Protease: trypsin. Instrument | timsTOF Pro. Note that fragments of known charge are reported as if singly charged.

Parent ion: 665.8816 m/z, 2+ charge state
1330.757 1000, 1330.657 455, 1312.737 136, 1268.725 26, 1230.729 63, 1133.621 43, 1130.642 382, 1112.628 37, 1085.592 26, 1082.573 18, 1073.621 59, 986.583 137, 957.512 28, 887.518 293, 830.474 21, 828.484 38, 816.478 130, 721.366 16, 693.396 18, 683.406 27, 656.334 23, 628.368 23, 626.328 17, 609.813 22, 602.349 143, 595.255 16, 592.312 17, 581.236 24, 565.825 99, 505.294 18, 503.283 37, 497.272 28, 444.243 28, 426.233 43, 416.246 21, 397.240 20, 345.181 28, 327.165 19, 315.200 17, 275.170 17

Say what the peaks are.
b4-18 at 327.165 | b4 at 345.181 | b5-18 at 426.233 | b5 at 444.243 | b6-18 at 497.272 | y4 at 503.283 | y10(2+) at 565.825 | y5 at 602.349 | y6 at 816.478 | b8 at 828.484 | y7 at 887.518 | b9 at 957.512 | y8 at 986.583 | y9 at 1073.621 | b10 at 1085.592 | y10-18 at 1112.628 | y10 at 1130.642 | precursor at 1330.757

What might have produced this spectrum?
TVGSVAK(hib)VEQVK [highly likely, 90%]

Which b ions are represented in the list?
b4, b5, b8, b9 and b10.

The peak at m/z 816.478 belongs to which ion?
The m/z 816.478 peak is y6, meaning the last 6 residues (KVEQVK), charge 1+.